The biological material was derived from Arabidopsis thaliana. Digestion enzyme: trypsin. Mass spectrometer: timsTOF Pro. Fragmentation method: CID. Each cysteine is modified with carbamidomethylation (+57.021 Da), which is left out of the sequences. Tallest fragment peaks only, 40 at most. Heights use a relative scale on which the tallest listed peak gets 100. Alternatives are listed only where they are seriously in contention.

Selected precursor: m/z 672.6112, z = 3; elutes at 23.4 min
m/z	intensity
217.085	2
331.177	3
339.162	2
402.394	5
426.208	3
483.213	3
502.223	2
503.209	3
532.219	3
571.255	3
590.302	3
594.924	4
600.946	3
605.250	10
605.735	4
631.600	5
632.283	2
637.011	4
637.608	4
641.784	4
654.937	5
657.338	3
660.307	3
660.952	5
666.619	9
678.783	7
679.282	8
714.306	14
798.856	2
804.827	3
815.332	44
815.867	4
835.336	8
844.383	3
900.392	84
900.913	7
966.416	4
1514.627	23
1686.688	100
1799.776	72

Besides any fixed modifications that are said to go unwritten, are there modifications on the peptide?
Negative.

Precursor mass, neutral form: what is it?
Result 2014.812 Da; calc: (m/z − 1.00728) × 3.

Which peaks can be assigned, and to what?
339.162 (y5++) | 483.213 (y7++ +QC) | 605.250 (y9++ +ED) | 678.783 (y10++ +F) | 714.306 (y11++ +A) | 1514.627 (y12 +S) | 815.332 (y13++ +D) | 1686.688 (y14 +G) | 1799.776 (y15 +L) | 900.392 (y15++) | 217.085 (b2 +SE) | 502.223 (b5 +LGD) | 532.219 (y8-NH3++) | 835.336 (y14-NH3++) | 571.255 (b6-H2O) | 666.619 (p-H2O+++) | 503.209 (internal GRCE) | 679.282 (y10++ M+1)

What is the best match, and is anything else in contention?
SELGDSAFEDQCGRCER [99%]

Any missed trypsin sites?
1 altogether: after R14.

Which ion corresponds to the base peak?
What appears at m/z 1686.688 is y14, namely the last 14 residues (GDSAFEDQCGRCER), charge 1+.

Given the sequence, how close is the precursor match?
The calculated m/z equals 672.6109; accordingly, the error equals +0.4 ppm.

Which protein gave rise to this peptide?
Beta carbonic anhydrase 1, chloroplastic (BCA1, P27140), residues 266 to 282; it is shared, with other genes numbering 2.